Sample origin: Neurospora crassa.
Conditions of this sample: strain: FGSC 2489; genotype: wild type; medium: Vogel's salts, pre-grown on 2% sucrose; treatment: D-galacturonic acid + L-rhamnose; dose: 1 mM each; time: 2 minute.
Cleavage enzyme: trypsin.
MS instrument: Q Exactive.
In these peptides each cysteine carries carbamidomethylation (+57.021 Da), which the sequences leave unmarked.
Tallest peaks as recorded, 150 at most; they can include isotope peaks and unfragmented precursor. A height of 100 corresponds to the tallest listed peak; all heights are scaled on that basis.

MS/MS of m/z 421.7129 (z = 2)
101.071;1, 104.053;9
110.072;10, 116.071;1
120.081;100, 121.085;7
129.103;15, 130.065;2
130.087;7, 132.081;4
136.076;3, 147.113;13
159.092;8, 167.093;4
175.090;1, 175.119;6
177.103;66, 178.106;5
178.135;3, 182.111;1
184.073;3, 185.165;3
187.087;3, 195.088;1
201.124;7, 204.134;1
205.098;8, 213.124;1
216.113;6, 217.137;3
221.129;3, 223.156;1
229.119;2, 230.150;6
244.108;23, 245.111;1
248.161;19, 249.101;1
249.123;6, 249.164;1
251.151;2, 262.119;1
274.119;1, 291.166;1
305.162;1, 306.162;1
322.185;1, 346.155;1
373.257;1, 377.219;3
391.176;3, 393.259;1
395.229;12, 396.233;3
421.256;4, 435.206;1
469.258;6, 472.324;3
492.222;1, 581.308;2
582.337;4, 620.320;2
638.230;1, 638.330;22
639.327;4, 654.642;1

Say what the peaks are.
{"120.08": "immonium F", "121.09": "immonium F+i", "129.10": "y1-H2O", "130.09": "y1-NH3", "147.11": "y1", "159.09": "immonium W", "177.10": "a2", "178.11": "a2+i", "187.09": "b2-H2O", "205.10": "b2", "221.13": "internal FT-CO", "230.15": "y2-H2O", "244.11": "b3-H2O", "245.11": "b3-H2O+i", "248.16": "y2", "249.12": "internal FT", "249.16": "y2+i", "262.12": "b3", "377.22": "y3-H2O", "391.18": "internal FGW", "395.23": "y3", "396.23": "y3+i", "435.21": "internal WFT", "492.22": "internal GWFT", "581.31": "y4", "620.32": "y5-H2O", "638.33": "y5"}

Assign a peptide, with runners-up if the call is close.
  GFGWFTK (confidence 0.99)

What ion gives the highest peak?
It is immonium F at m/z 120.081: the immonium ion of phenylalanine.